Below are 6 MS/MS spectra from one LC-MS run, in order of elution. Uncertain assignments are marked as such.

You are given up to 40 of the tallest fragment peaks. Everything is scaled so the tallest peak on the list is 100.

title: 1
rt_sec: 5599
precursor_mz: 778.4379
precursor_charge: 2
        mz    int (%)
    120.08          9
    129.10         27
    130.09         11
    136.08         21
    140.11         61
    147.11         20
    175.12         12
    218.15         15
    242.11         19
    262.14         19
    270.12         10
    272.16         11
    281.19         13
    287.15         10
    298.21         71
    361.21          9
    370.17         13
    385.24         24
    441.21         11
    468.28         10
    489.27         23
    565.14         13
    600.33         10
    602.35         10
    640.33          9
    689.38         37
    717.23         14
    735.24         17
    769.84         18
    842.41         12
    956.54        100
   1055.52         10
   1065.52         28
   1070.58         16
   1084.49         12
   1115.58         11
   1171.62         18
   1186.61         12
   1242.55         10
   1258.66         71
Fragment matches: 147.11 = y1 | 218.15 = y2 | 489.27 = y5 | 602.35 = y6 | 689.38 = y7 | 956.54 = y10 | 1070.58 = y11 | 1171.62 = y12 | 1258.66 = y13 | 298.21 = b2 | 385.24 = b3 | 600.33 = b5 | 129.10 = y1-H2O | 130.09 = y1-NH3 | 281.19 = b2-NH3 | 468.28 = b4-H2O | 272.16 = int K[Propionyl]S | 370.17 = int TNPG
Interpretation: IK[Propionyl]STNPGISIGDVAK
Assignment confidence: fairly high
Also possible: none
Elemental formula: C68H118N18O23 | Bond coverage: 9 of 14

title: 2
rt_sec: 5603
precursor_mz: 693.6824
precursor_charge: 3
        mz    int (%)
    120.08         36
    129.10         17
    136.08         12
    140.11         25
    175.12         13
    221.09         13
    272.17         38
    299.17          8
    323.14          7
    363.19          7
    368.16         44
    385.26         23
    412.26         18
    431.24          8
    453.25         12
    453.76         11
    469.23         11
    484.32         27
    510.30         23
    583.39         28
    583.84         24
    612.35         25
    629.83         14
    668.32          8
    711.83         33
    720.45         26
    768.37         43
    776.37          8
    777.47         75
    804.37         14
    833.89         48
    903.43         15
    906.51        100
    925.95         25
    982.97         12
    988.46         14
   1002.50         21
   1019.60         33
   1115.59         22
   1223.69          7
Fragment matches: 175.12 = y1 | 431.24 = y7 2+ | 668.32 = y12 2+ | 711.83 = y13 2+ | 768.37 = y14 2+ | 833.89 = y15 2+ | 925.95 = y16 2+ | 982.97 = y17 2+ | 412.26 = b3 | 903.43 = b7
Interpretation: INK[Propionyl]MLSC[Carbamidomethyl]AGADRLQTGMR with an M+1 precursor
Assignment confidence: fairly high
Also possible: none
Elemental formula: C84H148N28O27S3 | Bond coverage: 9 of 17

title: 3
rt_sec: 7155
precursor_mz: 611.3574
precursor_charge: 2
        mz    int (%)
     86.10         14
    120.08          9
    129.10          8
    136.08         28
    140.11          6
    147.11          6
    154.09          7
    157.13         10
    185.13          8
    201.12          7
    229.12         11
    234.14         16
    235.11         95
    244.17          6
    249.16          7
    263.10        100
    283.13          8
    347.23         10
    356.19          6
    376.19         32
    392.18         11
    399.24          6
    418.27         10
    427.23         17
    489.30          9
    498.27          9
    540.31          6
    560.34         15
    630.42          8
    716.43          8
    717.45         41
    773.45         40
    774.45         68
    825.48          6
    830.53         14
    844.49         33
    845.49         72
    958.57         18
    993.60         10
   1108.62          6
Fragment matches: 147.11 = y1 | 630.42 = y5 | 717.45 = y6 | 830.53 = y7 | 993.60 = y8 | 1108.62 = y9 | 229.12 = b2 | 392.18 = b3 | 129.10 = y1-H2O | 201.12 = a2 | 86.10 = Imm-L/I | 136.08 = Imm-Y
Interpretation: LDYLSSLK[Propionyl]VK
Assignment confidence: fairly high
Also possible: none
Elemental formula: C57H96N12O17 | Bond coverage: 6 of 9

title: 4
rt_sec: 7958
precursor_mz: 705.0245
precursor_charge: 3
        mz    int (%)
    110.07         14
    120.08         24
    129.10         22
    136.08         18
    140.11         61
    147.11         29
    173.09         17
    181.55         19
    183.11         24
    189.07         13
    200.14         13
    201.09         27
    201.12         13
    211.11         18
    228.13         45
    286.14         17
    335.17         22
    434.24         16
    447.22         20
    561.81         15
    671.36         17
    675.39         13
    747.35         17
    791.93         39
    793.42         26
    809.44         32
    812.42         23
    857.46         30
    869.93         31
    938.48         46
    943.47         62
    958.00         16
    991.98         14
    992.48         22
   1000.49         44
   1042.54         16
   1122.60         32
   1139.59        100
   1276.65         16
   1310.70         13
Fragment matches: 147.11 = y1 | 335.17 = y3 | 434.24 = y4 | 675.39 = y6 | 1042.54 = y9 | 1139.59 = y10 | 1276.65 = y11 | 812.42 = y13 2+ | 869.93 = y14 2+ | 943.47 = y15 2+ | 1000.49 = y16 2+ | 228.13 = b2 | 129.10 = y1-H2O | 991.98 = y16-NH3 2+ | 211.11 = b2-NH3 | 200.14 = a2 | 189.07 = int GM | 447.22 = int FDK[Propionyl] | 110.07 = Imm-H | 120.08 = Imm-F | 136.08 = Imm-Y | 992.48 = y16-NH3 2+ isotope
Interpretation: INFDK[Propionyl]YHPGYFGK[Propionyl]VGMK
Assignment confidence: fairly high
Also possible: none
Elemental formula: C101H145N23O25S | Bond coverage: 11 of 16

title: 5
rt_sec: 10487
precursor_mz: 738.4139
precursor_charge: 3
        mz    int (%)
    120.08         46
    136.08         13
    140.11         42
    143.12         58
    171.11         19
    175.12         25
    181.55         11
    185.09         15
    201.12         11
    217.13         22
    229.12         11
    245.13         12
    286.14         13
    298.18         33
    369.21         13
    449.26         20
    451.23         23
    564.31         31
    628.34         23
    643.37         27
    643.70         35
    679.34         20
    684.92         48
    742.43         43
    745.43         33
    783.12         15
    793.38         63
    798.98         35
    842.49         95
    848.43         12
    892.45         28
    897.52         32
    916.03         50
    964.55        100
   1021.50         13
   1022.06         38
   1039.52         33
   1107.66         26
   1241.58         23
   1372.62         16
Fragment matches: 175.12 = y1 | 684.92 = y12 2+ | 742.43 = y13 2+ | 798.98 = y14 2+ | 842.49 = y15 2+ | 916.03 = y16 2+ | 964.55 = y17 2+ | 643.37 = y17 3+ | 1022.06 = y18 2+ | 171.11 = b2 | 286.14 = b3 | 143.12 = a2 | 201.12 = int SL | 217.13 = int PF-CO | 229.12 = int ID | 245.13 = int PF | 120.08 = Imm-F | 643.70 = y17 3+ isotope
Interpretation: GIDPFSLDALSK[Propionyl]EGIVALRR
Assignment confidence: very low
Also possible: none

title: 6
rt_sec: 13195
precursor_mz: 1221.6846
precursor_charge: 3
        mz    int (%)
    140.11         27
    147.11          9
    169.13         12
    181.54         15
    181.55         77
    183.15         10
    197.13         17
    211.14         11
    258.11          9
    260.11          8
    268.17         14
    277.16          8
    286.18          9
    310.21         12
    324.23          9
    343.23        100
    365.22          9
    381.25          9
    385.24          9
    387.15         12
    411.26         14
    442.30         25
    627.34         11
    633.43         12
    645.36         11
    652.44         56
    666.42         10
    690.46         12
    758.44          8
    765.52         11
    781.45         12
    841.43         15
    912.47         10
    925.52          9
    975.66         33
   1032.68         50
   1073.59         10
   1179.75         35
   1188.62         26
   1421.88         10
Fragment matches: 147.11 = y1 | 343.23 = y3 | 442.30 = y4 | 652.44 = y6 | 765.52 = y7 | 975.66 = y9 | 1032.68 = y10 | 1179.75 = y11 | 1421.88 = y13 | 277.16 = b2 | 645.36 = b6 | 758.44 = b7 | 1073.59 = b10 | 1188.62 = b11 | 169.13 = int VP-CO | 183.15 = int PI-CO | 197.13 = int VP | 211.14 = int PI | 258.11 = int QE | 260.11 = int MQ | 268.17 = int GPI | 286.18 = int K[Propionyl]T | 310.21 = int PIV | 324.23 = int PIL | 381.25 = int GPIL | 385.24 = int TK[Propionyl]V | 387.15 = int QEE | 411.26 = int PTVL | 633.43 = int PILPIV | 666.42 = int PK[Propionyl]TK[Propionyl]V
Interpretation: YIAPTVLTDVDPK[Propionyl]TK[Propionyl]VMQEEIFGPILPIVPVK
Assignment confidence: low
Also possible: none

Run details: Species in the dataset: Escherichia coli and Homo sapiens. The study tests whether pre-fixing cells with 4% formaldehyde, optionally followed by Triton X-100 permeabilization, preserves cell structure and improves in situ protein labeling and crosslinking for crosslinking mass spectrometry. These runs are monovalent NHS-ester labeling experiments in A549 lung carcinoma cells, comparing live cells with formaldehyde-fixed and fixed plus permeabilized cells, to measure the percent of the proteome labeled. Recorded for this sample: strain: A549; material: cells; treatment: 4% formaldehyde fixation; dose: 1 mM labeling reagent; time: 30 min labeling; medium: Ham's F-12K with 10% FBS. Proteins were cut into peptides with trypsin. The mass spectrometer used was Orbitrap Eclipse, with HCD as the fragmentation method.